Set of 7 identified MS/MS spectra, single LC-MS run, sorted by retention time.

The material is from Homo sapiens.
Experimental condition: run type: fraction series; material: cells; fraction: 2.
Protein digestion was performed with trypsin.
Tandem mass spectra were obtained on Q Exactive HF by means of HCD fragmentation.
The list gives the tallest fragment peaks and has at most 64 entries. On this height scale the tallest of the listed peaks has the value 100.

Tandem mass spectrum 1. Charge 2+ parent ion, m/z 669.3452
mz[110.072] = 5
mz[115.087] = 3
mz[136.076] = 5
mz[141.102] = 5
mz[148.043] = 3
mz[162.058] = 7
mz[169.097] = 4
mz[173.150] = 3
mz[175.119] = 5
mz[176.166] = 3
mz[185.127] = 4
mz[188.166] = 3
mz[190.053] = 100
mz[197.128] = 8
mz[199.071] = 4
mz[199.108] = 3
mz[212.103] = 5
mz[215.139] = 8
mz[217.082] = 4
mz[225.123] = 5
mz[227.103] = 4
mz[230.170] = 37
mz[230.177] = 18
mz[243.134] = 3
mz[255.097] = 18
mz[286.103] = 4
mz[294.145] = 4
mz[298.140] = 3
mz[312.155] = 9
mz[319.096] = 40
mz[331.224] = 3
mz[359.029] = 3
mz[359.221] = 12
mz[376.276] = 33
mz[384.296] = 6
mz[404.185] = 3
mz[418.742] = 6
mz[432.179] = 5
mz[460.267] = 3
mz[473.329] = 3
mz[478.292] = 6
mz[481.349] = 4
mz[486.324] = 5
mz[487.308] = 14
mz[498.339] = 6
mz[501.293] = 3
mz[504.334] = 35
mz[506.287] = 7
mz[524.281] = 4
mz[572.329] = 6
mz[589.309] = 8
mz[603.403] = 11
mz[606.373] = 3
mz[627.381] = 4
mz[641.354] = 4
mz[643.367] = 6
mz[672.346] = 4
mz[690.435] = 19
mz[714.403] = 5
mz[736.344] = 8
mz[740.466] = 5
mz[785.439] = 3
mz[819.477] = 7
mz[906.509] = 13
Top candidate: (ac)-M(ox)ELSESVQK(tmt)
Est. probability: 0.99
Annotation: [(162.058, "a1"), (190.053, "b1"), (199.071, "internal-SE-H2O"), (215.139, "internal-EL-CO"), (217.082, "internal-SE"), (225.123, "internal-EL-H2O"), (230.170, "intact tag"), (243.134, "internal-EL"), (255.097, "b2-CH4SO"), (319.096, "b2"), (376.276, "y1"), (404.185, "a3"), (432.179, "b3"), (486.324, "y2-H2O"), (487.308, "y2-NH3"), (501.293, "y7-H2O(2+)"), (504.334, "y2"), (603.403, "y3"), (690.435, "y4"), (819.477, "y5"), (906.509, "y6")]

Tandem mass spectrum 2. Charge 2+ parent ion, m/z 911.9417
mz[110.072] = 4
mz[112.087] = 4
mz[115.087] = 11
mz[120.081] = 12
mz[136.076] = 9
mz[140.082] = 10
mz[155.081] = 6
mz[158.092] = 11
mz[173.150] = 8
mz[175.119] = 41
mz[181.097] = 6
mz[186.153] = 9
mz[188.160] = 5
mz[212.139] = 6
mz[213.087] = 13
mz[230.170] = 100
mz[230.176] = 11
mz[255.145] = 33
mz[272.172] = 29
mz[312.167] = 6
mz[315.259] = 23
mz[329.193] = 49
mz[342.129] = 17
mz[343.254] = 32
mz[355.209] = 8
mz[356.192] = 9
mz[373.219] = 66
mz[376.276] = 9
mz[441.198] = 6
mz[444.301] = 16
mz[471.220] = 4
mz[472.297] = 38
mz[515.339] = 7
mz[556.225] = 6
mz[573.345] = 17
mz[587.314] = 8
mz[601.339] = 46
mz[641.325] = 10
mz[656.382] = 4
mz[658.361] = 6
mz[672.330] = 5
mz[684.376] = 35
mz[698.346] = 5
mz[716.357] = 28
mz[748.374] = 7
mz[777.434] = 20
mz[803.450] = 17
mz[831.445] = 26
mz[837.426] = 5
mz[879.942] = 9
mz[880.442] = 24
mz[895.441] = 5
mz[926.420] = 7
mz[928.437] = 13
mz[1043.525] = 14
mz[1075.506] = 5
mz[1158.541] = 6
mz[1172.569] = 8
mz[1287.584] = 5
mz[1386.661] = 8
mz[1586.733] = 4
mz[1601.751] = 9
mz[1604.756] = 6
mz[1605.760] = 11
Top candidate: (tmt)-LEEM(ox)FPDEVDTPR
Est. probability: 0.99
Annotation: [(112.087, "imm R-NH3"), (120.081, "imm F"), (158.092, "y1-NH3"), (175.119, "y1"), (213.087, "internal-PD"), (230.170, "intact tag"), (255.145, "y2-NH3"), (272.172, "y2"), (315.259, "a1"), (342.129, "internal-PDE"), (343.254, "b1"), (355.209, "y3-H2O"), (356.192, "y3-NH3"), (373.219, "y3"), (441.198, "internal-PDEV"), (444.301, "a2"), (471.220, "y4-NH3"), (472.297, "b2"), (556.225, "internal-PDEVD"), (573.345, "a3"), (587.314, "y5"), (601.339, "b3"), (684.376, "b4-CH4SO"), (698.346, "y6-H2O"), (716.357, "y6"), (748.374, "b4"), (831.445, "b5-CH4SO"), (879.942, "precursor-CH4SO(2+)"), (895.441, "b5"), (928.437, "y8"), (1043.525, "b7-CH4SO"), (1075.506, "y9"), (1158.541, "y10-CH4SO"), (1172.569, "b8-CH4SO"), (1287.584, "y11-CH4SO"), (1386.661, "b10-CH4SO")]

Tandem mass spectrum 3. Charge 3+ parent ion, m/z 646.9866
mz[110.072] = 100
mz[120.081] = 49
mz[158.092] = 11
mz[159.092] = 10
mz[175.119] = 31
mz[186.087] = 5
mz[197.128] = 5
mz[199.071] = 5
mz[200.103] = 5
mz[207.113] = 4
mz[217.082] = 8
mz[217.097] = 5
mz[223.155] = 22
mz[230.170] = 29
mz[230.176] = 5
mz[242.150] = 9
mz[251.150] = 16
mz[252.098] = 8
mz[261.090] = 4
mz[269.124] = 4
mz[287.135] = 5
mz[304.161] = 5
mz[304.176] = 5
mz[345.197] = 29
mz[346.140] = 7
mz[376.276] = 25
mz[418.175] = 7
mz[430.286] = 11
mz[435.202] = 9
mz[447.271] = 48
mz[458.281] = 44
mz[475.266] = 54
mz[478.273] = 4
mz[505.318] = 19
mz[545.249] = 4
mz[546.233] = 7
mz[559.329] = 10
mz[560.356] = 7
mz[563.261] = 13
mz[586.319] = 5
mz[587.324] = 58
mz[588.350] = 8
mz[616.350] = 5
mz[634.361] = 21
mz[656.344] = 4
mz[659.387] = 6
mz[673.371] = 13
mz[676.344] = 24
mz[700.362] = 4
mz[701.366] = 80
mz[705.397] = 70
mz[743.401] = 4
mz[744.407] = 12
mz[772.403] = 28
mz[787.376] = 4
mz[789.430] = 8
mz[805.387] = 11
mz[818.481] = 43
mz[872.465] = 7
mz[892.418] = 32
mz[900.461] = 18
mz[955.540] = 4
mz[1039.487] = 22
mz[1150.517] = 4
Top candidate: (tmt)-DLENAQFSEIQMER
Est. probability: 0.99
Annotation: [(120.081, "imm F"), (158.092, "y1-NH3"), (175.119, "y1"), (186.087, "internal-NA"), (199.071, "internal-SE-H2O"), (200.103, "internal-AQ"), (217.082, "internal-SE"), (230.170, "intact tag"), (242.150, "internal-IQ"), (261.090, "internal-ME"), (287.135, "y2-NH3"), (304.161, "y2"), (345.197, "b1"), (418.175, "y3-NH3"), (430.286, "a2"), (435.202, "y3"), (458.281, "b2"), (545.249, "y4-H2O"), (546.233, "y4-NH3"), (559.329, "a3"), (563.261, "y4"), (587.324, "b3"), (673.371, "a4"), (676.344, "y5"), (701.366, "b4"), (744.407, "a5"), (772.403, "b5"), (787.376, "y6-H2O"), (805.387, "y6"), (872.465, "a6"), (892.418, "y7"), (900.461, "b6"), (1039.487, "y8"), (1150.517, "y9-NH3")]

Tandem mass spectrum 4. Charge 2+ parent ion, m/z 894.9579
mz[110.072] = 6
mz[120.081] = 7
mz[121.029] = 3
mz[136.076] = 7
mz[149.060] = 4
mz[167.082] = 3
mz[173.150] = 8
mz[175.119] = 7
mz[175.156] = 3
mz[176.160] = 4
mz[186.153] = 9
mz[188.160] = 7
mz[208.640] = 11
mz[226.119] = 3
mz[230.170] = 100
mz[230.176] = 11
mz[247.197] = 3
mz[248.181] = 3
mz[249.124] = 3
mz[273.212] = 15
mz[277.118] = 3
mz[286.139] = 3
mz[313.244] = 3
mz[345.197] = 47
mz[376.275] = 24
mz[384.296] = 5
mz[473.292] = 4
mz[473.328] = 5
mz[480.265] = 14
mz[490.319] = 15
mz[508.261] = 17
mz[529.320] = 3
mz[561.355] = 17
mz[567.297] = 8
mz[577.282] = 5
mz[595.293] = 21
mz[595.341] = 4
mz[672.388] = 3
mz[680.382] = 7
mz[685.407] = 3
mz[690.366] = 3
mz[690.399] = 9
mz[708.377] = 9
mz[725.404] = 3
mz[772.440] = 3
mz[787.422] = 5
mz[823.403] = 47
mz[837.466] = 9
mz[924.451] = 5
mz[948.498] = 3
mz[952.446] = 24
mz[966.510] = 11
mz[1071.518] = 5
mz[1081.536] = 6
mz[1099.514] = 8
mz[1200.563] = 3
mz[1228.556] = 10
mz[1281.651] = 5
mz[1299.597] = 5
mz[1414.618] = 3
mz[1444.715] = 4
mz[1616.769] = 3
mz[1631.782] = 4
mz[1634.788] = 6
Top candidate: (tmt)-DYSLDEFEANK(tmt)
Est. probability: 0.99
Annotation: [(120.081, "imm F"), (136.076, "imm Y"), (230.170, "intact tag"), (249.124, "internal-EF-CO"), (277.118, "internal-EF"), (345.197, "b1"), (376.275, "y1"), (473.292, "y2-NH3"), (480.265, "a2"), (490.319, "y2"), (508.261, "b2"), (561.355, "y3"), (567.297, "a3"), (577.282, "b3-H2O"), (595.293, "b3"), (672.388, "y4-H2O"), (680.382, "a4"), (690.366, "b4-H2O"), (690.399, "y4"), (708.377, "b4"), (823.403, "b5"), (837.466, "y5"), (924.451, "a6"), (948.498, "y6-H2O"), (952.446, "b6"), (966.510, "y6"), (1071.518, "a7"), (1081.536, "y7"), (1099.514, "b7"), (1200.563, "a8"), (1228.556, "b8"), (1281.651, "y9"), (1299.597, "b9"), (1444.715, "y10")]

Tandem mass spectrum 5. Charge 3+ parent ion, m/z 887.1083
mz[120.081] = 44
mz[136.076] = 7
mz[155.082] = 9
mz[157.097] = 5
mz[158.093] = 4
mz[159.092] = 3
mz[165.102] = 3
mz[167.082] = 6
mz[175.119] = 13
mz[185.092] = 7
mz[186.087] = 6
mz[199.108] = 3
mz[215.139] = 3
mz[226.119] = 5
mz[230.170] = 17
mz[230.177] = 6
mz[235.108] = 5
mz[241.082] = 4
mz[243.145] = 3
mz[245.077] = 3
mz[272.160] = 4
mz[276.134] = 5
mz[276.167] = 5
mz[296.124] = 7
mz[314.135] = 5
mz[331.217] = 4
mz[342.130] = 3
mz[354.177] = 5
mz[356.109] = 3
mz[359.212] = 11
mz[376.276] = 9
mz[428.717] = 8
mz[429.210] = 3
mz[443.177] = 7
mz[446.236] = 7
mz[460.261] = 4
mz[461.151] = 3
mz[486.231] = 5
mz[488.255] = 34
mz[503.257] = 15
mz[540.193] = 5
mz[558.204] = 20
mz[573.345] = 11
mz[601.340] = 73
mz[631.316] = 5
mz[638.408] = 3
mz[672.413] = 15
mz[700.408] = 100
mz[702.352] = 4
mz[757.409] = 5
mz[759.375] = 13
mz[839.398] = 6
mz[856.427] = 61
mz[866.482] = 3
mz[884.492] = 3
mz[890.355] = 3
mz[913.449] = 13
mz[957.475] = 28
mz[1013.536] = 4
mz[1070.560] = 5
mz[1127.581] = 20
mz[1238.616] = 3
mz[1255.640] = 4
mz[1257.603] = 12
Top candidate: (tmt)-EELVPSEEDFQGITPGAQGPSSR
Est. probability: 0.99
Annotation: [(120.081, "imm F"), (155.082, "internal-PG"), (157.097, "internal-PS-CO"), (158.093, "y1-NH3"), (167.082, "internal-PS-H2O"), (175.119, "y1"), (185.092, "internal-PS"), (186.087, "internal-QG"), (199.108, "internal-TP"), (215.139, "internal-IT"), (226.119, "internal-PGA"), (230.170, "intact tag"), (245.077, "internal-ED"), (272.160, "internal-GIT"), (276.134, "internal-FQ"), (296.124, "internal-PSE-H2O"), (314.135, "internal-PSE"), (331.217, "a1"), (354.177, "internal-PGAQ"), (359.212, "b1"), (428.717, "y9(2+)"), (429.210, "y4-NH3"), (443.177, "internal-PSEE"), (446.236, "y4"), (460.261, "a2"), (461.151, "internal-SEED"), (486.231, "y5-NH3"), (488.255, "b2"), (503.257, "y5"), (558.204, "internal-PSEED"), (573.345, "a3"), (601.340, "b3"), (631.316, "y6"), (672.413, "a4"), (700.408, "b4"), (702.352, "y7"), (759.375, "y8"), (839.398, "y9-NH3"), (856.427, "y9"), (866.482, "b6-H2O"), (884.492, "b6"), (957.475, "y10"), (1013.536, "b7"), (1070.560, "y11"), (1127.581, "y12"), (1238.616, "y13-NH3"), (1255.640, "y13"), (1257.603, "b9")]

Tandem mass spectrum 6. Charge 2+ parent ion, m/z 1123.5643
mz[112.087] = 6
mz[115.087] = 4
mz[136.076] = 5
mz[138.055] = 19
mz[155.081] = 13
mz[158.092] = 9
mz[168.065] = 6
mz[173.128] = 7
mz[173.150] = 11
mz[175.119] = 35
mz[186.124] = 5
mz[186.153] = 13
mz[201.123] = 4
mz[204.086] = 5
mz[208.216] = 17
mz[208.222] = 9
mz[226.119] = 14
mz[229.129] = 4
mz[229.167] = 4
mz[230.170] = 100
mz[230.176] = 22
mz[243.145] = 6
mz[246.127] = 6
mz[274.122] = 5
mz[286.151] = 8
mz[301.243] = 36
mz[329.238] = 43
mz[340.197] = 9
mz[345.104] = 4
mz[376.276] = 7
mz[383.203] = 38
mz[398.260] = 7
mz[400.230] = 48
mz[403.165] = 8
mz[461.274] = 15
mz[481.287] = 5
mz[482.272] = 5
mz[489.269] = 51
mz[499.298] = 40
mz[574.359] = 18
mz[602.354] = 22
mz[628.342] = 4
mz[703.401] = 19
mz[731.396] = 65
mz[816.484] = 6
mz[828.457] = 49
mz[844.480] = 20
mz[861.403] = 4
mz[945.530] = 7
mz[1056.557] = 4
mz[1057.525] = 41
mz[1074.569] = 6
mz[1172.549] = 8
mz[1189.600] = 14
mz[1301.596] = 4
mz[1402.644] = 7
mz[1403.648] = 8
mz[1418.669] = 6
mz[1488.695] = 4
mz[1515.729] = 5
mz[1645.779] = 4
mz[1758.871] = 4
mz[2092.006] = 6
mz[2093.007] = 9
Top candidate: (tmt)-VC(cam)LEITEDGGDSIEVPGAR
Est. probability: 0.99
Annotation: [(112.087, "imm R-NH3"), (155.081, "internal-PG"), (158.092, "y1-NH3"), (173.128, "internal-SI-CO"), (175.119, "y1"), (201.123, "internal-SI"), (226.119, "internal-PGA"), (229.129, "y2-NH3"), (230.170, "intact tag"), (246.127, "internal-C(cam)L-CO"), (274.122, "internal-C(cam)L"), (286.151, "y3-NH3"), (301.243, "a1"), (329.238, "b1"), (345.104, "internal-DGGD"), (383.203, "y4-NH3"), (400.230, "y4"), (403.165, "internal-C(cam)LE"), (461.274, "a2"), (482.272, "y5-NH3"), (489.269, "b2"), (499.298, "y5"), (574.359, "a3"), (602.354, "b3"), (628.342, "y6"), (703.401, "a4"), (731.396, "b4"), (816.484, "a5"), (828.457, "y8"), (844.480, "b5"), (945.530, "b6"), (1056.557, "b7-H2O"), (1057.525, "y11"), (1074.569, "b7"), (1172.549, "y12"), (1189.600, "b8"), (1301.596, "y13"), (1402.644, "y14"), (1403.648, "y14 M+1"), (1418.669, "b11"), (1515.729, "y15")]

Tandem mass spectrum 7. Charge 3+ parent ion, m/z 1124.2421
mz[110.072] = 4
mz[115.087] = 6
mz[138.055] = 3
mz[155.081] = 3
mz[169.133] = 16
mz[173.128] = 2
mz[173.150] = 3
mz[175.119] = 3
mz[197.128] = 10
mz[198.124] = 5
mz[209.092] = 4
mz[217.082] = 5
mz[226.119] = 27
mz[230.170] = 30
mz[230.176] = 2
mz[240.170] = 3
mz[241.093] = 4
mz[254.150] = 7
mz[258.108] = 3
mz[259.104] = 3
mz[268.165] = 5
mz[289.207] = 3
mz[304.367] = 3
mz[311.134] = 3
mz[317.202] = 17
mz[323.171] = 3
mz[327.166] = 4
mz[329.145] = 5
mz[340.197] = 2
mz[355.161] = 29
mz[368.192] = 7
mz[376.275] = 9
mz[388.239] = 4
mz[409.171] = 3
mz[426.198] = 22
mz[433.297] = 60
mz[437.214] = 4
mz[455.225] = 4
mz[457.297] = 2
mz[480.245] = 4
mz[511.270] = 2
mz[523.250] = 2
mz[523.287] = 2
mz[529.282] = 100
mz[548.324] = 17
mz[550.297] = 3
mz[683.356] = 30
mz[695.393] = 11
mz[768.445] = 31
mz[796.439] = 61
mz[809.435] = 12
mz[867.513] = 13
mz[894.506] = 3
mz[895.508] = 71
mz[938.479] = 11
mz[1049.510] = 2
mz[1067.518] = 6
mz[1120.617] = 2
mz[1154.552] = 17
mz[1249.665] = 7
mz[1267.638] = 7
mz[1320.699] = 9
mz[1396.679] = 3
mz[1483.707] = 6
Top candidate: (tmt)-SPDPGIVPQEAPVGNSLSELSEENFDGK(tmt)
Est. probability: 0.99
Annotation: [(155.081, "internal-PG"), (169.133, "internal-VP-CO"), (197.128, "internal-VP"), (198.124, "internal-PQ-CO"), (217.082, "internal-SE"), (226.119, "internal-PQ"), (230.170, "intact tag"), (241.093, "internal-GNS-H2O"), (254.150, "internal-PVG"), (258.108, "internal-QE"), (259.104, "internal-GNS"), (268.165, "internal-PGI"), (289.207, "a1"), (311.134, "internal-QEA-H2O"), (317.202, "b1"), (329.145, "internal-QEA"), (355.161, "internal-PQE"), (368.192, "internal-PVGN"), (376.275, "y1"), (426.198, "internal-PQEA"), (433.297, "y2"), (455.225, "internal-PVGNS"), (480.245, "internal-PDPGI"), (511.270, "b3-H2O"), (523.250, "internal-PQEAP"), (529.282, "b3"), (548.324, "y3"), (683.356, "b5"), (695.393, "y4"), (768.445, "a6"), (796.439, "b6"), (809.435, "y5"), (867.513, "a7"), (895.508, "b7"), (938.479, "y6"), (1049.510, "y7-H2O"), (1067.518, "y7"), (1120.617, "b9"), (1154.552, "y8"), (1249.665, "b10"), (1267.638, "y9"), (1320.699, "b11"), (1396.679, "y10"), (1483.707, "y11")]